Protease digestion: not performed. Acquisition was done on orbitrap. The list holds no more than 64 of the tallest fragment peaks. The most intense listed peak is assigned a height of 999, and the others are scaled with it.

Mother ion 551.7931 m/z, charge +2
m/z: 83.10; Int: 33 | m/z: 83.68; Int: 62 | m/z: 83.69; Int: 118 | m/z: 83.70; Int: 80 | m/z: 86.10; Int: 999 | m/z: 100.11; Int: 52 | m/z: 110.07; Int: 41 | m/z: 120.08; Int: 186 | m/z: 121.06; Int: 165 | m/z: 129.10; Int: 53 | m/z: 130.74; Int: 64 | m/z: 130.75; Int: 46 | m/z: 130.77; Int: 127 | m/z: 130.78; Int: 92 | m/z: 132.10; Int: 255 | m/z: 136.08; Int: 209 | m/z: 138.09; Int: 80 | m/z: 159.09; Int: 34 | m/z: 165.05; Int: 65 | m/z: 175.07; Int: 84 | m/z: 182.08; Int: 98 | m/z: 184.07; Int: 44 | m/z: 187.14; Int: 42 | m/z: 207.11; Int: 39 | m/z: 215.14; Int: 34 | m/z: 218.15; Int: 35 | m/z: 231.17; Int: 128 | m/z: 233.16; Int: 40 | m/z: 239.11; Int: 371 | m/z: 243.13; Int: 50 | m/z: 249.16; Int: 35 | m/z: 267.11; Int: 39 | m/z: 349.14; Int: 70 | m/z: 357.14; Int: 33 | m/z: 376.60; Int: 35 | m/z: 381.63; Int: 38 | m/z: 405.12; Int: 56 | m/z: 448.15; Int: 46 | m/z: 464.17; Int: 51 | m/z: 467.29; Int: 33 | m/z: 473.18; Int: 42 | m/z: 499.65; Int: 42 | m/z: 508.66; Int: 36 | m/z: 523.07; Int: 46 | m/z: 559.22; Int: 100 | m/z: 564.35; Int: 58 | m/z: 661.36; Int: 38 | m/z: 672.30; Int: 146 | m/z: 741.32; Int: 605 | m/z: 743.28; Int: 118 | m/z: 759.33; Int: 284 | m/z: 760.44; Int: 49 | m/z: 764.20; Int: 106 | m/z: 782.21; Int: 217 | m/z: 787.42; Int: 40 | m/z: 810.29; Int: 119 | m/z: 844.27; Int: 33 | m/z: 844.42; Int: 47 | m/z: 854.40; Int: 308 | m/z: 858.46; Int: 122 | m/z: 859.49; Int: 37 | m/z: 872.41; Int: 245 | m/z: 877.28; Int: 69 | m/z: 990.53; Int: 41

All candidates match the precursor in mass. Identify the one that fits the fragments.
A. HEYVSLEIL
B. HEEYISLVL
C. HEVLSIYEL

Option B. Ion types: b and y; matched: 2 for A, 6 for B and 2 for C.

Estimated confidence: 0.99
Fragment annotation: imm(L/I) at 86.10; imm(H) at 110.07; y1 at 132.10; imm(Y) at 136.08; y2 at 231.17; b2 at 267.11; b4 at 559.22; b5 at 672.30; b6-H2O at 741.32; b6 at 759.33; b7-H2O at 854.40